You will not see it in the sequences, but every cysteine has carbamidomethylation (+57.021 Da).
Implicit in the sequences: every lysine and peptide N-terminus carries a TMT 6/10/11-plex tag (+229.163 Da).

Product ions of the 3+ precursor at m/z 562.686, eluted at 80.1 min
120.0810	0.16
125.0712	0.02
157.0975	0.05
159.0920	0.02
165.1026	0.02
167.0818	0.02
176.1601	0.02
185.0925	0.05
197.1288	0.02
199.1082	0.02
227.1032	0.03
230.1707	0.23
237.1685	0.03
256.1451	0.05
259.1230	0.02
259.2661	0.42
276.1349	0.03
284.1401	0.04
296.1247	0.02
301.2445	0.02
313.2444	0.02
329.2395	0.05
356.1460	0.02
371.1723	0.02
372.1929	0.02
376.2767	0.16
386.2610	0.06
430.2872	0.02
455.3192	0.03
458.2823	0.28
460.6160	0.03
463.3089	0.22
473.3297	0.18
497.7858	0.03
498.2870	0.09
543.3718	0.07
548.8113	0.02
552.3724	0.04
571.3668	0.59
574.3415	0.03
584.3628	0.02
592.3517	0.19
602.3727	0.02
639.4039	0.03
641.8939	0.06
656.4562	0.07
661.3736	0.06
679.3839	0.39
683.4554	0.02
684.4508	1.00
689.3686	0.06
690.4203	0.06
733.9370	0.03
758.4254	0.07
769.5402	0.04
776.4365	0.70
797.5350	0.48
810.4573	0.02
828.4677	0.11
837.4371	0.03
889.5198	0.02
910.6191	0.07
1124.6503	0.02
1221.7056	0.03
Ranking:
* VEIIILPSESK (firm)
Modifications: only the fixed ones
Chemical formula: C72[13C]8H138N14[15N]2O22
From protein: Uncharacterized protein YtxO (ytxO, P46916)
Position in protein: 120-130
Species: Bacillus subtilis
Order not fixed by the main ion series: none
Peak identities: 157.10 internal PS-CO | 167.08 internal PS-H2O | 185.09 internal PS | 230.17 tag ion | 301.24 a1 | 329.24 b1 | 376.28 y1 | 430.29 a2 | 458.28 b2 | 463.31 y2 | 543.37 a3 | 571.37 b3 | 574.34 y3-H2O | 592.35 y3 | 656.46 a4 | 661.37 y4-H2O | 679.38 y4 | 684.45 b4 | 758.43 y5-H2O | 769.54 a5 | 776.44 y5 | 797.54 b5 | 889.52 y6 | 910.62 b6

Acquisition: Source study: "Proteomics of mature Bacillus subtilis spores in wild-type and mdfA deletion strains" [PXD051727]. Organism: Bacillus subtilis PY79. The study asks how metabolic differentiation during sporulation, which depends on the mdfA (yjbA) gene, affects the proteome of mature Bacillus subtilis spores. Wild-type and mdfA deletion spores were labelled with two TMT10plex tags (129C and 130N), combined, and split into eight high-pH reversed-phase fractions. Recorded for this sample: strain: PY79; material: mature spores; extract: high pH reversed-phase peptide fraction; fraction: 5. Proteins were cut into peptides with trypsin. Mass spectrometer used: Orbitrap Fusion.